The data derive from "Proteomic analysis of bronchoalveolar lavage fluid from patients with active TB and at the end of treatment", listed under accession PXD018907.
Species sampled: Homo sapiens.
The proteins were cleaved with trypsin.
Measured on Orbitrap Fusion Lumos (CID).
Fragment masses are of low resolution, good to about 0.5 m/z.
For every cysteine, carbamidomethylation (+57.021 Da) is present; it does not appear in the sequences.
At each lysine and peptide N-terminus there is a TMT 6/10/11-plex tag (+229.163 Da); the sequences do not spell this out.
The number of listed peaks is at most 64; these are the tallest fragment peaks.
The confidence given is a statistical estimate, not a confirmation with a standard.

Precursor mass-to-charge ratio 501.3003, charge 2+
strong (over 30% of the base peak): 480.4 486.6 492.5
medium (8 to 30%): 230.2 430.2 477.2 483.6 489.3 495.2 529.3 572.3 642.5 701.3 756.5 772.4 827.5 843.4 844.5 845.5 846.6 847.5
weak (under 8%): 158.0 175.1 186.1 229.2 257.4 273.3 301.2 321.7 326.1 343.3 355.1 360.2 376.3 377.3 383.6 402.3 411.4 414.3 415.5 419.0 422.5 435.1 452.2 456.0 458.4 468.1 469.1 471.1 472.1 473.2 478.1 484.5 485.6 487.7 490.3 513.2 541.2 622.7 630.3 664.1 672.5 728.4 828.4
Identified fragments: y1 (175.1), y3 (360.2), y4 (473.2), y5 (572.3), y6 (701.3), b1 (301.2), b2 (430.2), b3 (529.3), b4 (642.5), b5 (756.5), b6 (827.5), y2-NH3 (229.2), a2 (402.3), a5 (728.4), precursor-H2O^2 (492.5), b6 iso1 (828.4)
Leading candidate: AEVINAR
Probability: 99%
PTMs: only the fixed ones
Formula: C40[13C]4H77N12[15N]O13
Precursor mass error: -0.8 ppm
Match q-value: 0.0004
Order taken from the database: none